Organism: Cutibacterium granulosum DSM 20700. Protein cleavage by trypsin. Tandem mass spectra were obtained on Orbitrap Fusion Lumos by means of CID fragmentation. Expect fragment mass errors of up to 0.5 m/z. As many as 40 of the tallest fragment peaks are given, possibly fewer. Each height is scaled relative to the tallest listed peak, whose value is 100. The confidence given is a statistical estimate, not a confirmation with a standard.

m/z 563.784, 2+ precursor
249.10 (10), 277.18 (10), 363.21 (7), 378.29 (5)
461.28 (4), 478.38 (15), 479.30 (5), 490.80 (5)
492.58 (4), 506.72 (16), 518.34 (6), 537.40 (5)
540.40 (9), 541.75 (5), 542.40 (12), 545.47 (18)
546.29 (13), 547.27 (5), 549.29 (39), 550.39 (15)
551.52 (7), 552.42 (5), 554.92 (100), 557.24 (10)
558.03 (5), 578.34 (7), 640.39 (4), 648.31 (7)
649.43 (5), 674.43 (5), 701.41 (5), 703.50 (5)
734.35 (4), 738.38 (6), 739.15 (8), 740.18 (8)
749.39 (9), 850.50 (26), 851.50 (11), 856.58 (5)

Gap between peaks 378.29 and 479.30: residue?
A residue mass of 101.05, that of threonine (T), matches the observed gap of 101.01.

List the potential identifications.
LYTTVADGMR
Confidence in the match: very strong

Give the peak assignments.
* 554.92 = prec-H2O++
* 549.29 = y5
* 850.50 = y8
* 478.38 = y4
* 550.39 = y5 13C
* 851.50 = y8 13C
* 249.10 = a2
* 277.18 = b2
* 749.39 = y7
* 363.21 = y3
* 578.34 = b5
* 648.31 = y6
* 378.29 = b3
* 479.30 = b4

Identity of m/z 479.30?
That peak, m/z 479.30, is b4: the first 4 residues (LYTT), charge 1+.

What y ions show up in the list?
y3, y4, y5, y6, y7 and y8.

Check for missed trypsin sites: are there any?
Missed cleavages: none.